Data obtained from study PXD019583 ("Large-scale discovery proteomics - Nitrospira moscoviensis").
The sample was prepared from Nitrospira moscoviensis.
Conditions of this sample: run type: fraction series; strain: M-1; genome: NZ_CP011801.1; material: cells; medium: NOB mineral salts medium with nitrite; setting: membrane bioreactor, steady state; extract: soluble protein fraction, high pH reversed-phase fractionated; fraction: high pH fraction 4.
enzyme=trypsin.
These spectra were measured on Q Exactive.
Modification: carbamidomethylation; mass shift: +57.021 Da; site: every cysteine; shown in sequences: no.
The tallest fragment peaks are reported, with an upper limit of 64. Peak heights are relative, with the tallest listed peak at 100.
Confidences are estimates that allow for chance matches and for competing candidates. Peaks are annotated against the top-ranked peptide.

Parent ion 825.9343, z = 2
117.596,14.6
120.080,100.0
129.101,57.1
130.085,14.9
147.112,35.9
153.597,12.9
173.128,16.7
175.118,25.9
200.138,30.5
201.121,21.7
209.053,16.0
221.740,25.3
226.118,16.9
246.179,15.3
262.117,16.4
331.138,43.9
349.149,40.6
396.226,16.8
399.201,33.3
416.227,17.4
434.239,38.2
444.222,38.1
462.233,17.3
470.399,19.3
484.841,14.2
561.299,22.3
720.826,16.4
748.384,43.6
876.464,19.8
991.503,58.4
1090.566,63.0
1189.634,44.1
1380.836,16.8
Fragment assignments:
ion	m/z
imm. F	120.080
y10	1090.566
y9	991.503
y1-H2O	129.101
y11	1189.634
b4-H2O	331.138
y7	748.384
b4	349.149
a5	434.239
b5-H2O	444.222
y1	147.112
b6	561.299
int. SL	201.121
y8	876.464
b5	462.233
int. SL-CO	173.128
b3	262.117
y2	246.179
y1-NH3	130.085
Likeliest peptide: GGFSLVVDKGSEQTVK
ID confidence: confident, 99%
Mods: none | Molecular formula: C72H119N19O25 | Calculated monoisotopic mass: 1649.8625 Da | Error: -5.1 ppm | Intensity explained: 72% | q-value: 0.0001 | Protein match: Putative Periplasmic chaperone Skp (NITMOv2_1689, A0A0K2GB62) | Protein positions: 143-158